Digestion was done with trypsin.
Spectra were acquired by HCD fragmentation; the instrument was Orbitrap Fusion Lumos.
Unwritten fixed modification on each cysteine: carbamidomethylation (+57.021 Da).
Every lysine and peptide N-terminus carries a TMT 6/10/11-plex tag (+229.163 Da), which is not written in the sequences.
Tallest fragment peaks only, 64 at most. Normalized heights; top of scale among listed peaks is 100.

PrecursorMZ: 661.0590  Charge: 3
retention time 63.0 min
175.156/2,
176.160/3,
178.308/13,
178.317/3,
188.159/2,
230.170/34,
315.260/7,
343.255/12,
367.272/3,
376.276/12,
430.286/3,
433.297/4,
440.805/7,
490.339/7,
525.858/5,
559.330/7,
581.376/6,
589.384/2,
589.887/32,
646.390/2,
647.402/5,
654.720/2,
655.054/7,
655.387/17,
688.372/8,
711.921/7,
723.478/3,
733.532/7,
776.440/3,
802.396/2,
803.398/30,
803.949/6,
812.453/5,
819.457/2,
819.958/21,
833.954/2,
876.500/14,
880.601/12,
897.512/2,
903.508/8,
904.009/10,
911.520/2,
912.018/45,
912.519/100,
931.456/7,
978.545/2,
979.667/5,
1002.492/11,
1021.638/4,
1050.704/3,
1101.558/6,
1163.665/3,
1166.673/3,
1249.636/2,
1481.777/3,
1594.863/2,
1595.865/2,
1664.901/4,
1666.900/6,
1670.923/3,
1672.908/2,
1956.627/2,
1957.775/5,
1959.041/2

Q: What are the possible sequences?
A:
- LSEEDQAVFKK (prob. 99%)

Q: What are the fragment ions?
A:
m/z 230.170: tag ion
m/z 589.887: y6^2+
m/z 803.398: b5
m/z 819.958: y10^2+
m/z 655.387: p-17^3+
m/z 880.601: y3
m/z 376.276: y1
m/z 343.255: b1
m/z 1002.492: b7
m/z 688.372: b4
m/z 931.456: b6
m/z 559.330: b3
m/z 733.532: y2
m/z 440.805: y3^2+
m/z 655.054: p-18^3+
m/z 315.260: a1
m/z 490.339: y4^2+
m/z 711.921: y8^2+
m/z 1101.558: b8
m/z 581.376: y6-17^2+
m/z 647.402: y7^2+
m/z 979.667: y4
m/z 525.858: y5^2+
m/z 430.286: b2
m/z 1050.704: y5
m/z 776.440: y9^2+
m/z 367.272: y2^2+